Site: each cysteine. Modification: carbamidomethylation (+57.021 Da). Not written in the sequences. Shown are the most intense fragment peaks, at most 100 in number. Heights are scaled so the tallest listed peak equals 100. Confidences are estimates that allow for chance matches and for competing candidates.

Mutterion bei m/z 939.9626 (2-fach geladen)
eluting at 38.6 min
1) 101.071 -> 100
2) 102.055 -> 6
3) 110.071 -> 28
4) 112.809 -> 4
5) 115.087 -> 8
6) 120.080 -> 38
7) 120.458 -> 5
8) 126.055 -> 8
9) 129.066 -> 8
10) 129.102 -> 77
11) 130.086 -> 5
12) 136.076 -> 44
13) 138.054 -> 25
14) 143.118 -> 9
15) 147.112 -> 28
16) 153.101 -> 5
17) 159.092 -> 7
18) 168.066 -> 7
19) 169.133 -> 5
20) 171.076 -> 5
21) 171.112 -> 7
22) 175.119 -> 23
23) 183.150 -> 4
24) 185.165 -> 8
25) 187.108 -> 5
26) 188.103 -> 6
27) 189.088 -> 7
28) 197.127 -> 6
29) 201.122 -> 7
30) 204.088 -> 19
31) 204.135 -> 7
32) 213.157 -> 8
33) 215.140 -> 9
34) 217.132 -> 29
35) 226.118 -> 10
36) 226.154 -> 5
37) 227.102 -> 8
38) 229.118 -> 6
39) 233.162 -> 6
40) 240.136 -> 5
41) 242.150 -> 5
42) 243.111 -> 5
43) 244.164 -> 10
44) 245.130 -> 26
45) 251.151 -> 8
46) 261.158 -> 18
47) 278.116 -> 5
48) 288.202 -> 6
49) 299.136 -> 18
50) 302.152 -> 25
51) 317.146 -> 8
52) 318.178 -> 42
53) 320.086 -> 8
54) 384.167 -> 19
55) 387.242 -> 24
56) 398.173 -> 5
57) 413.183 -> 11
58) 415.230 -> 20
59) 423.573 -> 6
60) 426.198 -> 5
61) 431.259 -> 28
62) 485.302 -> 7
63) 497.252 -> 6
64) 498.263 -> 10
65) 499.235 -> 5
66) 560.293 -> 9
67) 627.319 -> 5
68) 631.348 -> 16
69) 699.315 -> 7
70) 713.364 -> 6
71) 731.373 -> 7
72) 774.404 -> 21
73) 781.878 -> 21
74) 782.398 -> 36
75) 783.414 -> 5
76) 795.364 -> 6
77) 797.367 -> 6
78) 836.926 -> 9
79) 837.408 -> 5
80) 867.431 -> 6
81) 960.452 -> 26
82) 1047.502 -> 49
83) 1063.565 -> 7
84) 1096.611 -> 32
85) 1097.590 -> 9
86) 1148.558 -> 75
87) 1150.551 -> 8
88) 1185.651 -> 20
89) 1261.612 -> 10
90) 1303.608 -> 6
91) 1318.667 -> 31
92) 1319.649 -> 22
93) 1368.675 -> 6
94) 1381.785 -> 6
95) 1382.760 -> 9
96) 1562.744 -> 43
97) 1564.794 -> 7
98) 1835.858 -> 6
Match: TSQPFGLTSGEE(me)AELGGGK
Est. probability: 0.85
Close rivals: none close
Chemical formula: C80H127N21O31
Calculated mass: 1877.9007 Da
Backbone bonds with an ion: 15 of 18
Measured neutral mass: 1877.911 Da
Fragment annotation:
147.112 → y1
204.135 → y2
261.158 → y3
318.178 → y4
431.259 → y5
560.293 → y6
631.348 → y7
774.404 → y8
960.452 → y10
1047.502 → y11
1148.558 → y12
1261.612 → y13
1318.667 → y14
1562.744 → y16
781.878 → y16(2+)
189.088 → b2
317.146 → b3
731.373 → b7
129.102 → y1-H2O
130.086 → y1-NH3
187.108 → y2-NH3
836.926 → y17-H2O(2+)
837.408 → y17-NH3(2+)
171.076 → b2-H2O
299.136 → b3-H2O
713.364 → b7-H2O
302.152 → int PFG
101.071 → Imm-Q
102.055 → Imm-E
120.080 → Imm-F

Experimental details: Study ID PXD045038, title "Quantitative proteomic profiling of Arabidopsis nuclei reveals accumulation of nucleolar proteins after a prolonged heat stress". The biological source of the sample is Arabidopsis thaliana. Sample conditions: strain: Col-0; material: seedling nuclei; time: 15-day-old seedlings; medium: MS medium with 1% sucrose; extract: nuclear protein extract. Digestion enzyme: trypsin. Spectra from Q Exactive Plus.